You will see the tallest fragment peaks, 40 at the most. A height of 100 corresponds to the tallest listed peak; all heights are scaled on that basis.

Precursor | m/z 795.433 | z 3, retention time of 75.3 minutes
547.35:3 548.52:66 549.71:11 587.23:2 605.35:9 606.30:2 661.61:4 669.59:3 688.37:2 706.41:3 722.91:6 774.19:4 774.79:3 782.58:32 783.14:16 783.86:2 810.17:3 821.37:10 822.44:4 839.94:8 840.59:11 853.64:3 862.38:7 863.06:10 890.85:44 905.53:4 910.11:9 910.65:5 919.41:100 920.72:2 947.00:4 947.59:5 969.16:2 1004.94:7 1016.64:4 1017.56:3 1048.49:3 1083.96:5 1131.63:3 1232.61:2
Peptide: AFASDITDPEEDK[TMTpro]IPK[TMTpro]
Conf.: almost certain
Close rivals: none
Calculated mass: 2383.2768 Da
Bonds covered: 5 of 15
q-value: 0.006
Observed mass: 2383.277 Da
Matched peaks: 548.52 (y2), 549.71 (y2 13C), 605.35 (b6), 606.30 (b6 13C), 661.61 (y3), 688.37 (b7-H2O), 706.41 (b7), 782.58 (y8²⁺), 821.37 (b8), 822.44 (b8 13C), 839.94 (y9²⁺), 890.85 (y10²⁺), 910.11 (b14-H2O²⁺), 919.41 (b14²⁺)

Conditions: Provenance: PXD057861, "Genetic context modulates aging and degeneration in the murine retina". The specimen is from Mus musculus. Half retinas extracted in methanol:acetonitrile:water, protein pellets resolubilized, reduced, alkylated, trypsin digested, C18 cleaned, TMTpro 16-plex labelled with pooled carrier; nanoLC 180 min on Orbitrap Eclipse with FAIMS, SPS MS3 real-time search, positive mode. Sample details: material: retina; mixed conditions: nine mouse strains at 4, 12 and 18 months, both sexes, plus pooled carrier channel. The protease used was trypsin. The instrument in this experiment was Orbitrap Eclipse; ions were fragmented by CID. The fragment scans are low resolution (about ±0.5 m/z).